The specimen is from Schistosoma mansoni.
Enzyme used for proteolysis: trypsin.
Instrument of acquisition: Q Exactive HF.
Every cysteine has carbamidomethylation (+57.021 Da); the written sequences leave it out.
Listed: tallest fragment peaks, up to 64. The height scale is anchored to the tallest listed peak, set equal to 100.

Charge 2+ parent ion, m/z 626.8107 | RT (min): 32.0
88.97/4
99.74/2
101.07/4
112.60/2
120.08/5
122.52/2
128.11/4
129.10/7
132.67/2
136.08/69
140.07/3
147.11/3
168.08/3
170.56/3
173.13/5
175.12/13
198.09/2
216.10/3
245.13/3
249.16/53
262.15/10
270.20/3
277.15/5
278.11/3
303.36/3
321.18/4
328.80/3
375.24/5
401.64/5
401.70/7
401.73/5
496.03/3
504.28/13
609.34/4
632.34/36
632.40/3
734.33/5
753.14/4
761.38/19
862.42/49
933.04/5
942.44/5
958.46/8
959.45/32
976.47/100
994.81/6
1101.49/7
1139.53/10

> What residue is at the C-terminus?
Arginine (R)

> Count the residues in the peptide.
It has 10 residues.

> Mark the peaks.
immonium Q at 101.07, immonium Y at 136.08, y1 at 175.12, internal-NT-H2O at 198.09, internal-NT at 216.10, y2-NH3 at 245.13, a2 at 249.16, y2 at 262.15, b2 at 277.15, internal-YN at 278.11, y3 at 375.24, y4 at 504.28, y5 at 632.34, y6 at 761.38, y7 at 862.42, y8-H2O at 958.46, y8-NH3 at 959.45, y8 at 976.47, y9 at 1139.53

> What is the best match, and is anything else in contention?
LYNTEQEISR - 99%

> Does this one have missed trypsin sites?
None.

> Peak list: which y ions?
y1, y2, y3, y4, y5, y6, y7, y8 and y9.

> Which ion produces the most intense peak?
The ion y8 gives the peak at m/z 976.47; it corresponds to the last 8 residues (NTEQEISR), charge 1+.